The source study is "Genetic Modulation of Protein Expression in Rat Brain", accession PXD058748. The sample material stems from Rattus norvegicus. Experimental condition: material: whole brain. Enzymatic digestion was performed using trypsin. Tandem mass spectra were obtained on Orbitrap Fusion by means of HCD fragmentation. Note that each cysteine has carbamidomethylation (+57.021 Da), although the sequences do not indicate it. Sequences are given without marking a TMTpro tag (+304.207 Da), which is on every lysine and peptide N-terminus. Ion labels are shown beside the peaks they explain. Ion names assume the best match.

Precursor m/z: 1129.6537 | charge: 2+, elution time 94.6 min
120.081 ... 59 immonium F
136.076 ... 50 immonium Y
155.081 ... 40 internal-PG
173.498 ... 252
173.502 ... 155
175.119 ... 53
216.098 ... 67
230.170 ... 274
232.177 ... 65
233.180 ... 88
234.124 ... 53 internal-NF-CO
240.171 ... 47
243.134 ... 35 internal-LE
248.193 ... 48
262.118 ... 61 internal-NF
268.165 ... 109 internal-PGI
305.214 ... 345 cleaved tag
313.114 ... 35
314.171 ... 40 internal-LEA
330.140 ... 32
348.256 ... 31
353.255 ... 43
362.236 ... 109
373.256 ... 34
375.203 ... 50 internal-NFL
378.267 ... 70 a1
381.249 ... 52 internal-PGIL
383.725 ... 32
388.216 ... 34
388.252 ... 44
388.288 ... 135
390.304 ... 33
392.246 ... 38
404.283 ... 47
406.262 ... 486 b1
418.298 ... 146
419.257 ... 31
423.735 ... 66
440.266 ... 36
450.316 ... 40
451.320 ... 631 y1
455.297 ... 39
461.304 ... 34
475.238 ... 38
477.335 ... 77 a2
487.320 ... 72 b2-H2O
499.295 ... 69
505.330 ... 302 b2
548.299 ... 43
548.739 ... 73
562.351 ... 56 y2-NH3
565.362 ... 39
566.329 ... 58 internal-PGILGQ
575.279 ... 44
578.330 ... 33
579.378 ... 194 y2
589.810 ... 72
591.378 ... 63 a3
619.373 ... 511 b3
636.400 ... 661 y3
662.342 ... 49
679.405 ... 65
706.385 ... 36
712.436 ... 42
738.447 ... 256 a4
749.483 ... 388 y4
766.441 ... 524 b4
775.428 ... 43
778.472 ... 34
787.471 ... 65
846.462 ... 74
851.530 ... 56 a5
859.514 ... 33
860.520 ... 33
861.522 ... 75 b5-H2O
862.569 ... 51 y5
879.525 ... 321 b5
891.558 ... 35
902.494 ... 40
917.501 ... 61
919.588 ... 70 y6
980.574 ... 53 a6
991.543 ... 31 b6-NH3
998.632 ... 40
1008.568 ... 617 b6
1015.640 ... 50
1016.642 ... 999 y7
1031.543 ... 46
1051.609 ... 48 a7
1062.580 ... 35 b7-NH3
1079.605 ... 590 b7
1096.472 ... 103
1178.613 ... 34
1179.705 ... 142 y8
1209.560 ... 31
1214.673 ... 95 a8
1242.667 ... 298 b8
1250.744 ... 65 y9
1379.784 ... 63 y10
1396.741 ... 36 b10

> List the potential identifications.
TVNFLEAYPGILGQK
Estimated confidence: 99%

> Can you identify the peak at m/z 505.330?
The ion observed at m/z 505.330 is b2. It represents the first 2 residues (TV), charge 1+.

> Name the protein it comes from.
Peroxisomal acyl-coenzyme A oxidase 3 (Acox3, Q63448), residues 485 to 499.